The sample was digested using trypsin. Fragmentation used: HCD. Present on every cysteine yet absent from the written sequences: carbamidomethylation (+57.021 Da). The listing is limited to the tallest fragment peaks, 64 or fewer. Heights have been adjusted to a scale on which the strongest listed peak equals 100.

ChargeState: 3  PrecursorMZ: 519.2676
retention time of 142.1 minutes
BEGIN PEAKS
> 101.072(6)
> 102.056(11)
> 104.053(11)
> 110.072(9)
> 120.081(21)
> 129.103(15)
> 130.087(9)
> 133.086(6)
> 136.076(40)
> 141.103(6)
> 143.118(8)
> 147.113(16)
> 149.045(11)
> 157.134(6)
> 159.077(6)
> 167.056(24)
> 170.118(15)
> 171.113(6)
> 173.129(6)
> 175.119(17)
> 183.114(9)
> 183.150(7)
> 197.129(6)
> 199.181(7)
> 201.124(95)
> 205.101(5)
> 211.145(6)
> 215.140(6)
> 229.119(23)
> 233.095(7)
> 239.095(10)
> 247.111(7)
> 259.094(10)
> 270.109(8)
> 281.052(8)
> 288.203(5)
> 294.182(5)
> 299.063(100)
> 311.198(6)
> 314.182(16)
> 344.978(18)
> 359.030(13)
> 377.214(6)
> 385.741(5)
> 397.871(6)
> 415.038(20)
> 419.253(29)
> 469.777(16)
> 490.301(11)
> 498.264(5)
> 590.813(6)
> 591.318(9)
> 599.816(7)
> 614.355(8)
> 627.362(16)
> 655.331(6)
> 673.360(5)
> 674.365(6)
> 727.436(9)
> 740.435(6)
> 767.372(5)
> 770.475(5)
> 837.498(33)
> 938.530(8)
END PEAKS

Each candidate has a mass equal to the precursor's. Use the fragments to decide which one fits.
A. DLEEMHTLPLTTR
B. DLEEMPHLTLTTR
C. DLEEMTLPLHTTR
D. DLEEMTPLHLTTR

Best fit: D

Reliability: 99%
Annotated peaks: 102.056: imm. E, 104.053: imm. M, 110.072: imm. H, 175.119: y1, 201.124: a2, 229.119: b2, 314.182: y5^2+, 377.214: y3, 419.253: y7^2+, 469.777: y8^2+, 490.301: y4, 590.813: y10-H2O^2+, 599.816: y10^2+, 627.362: y5, 655.331: y11-H2O^2+, 740.435: y6, 837.498: y7, 938.530: y8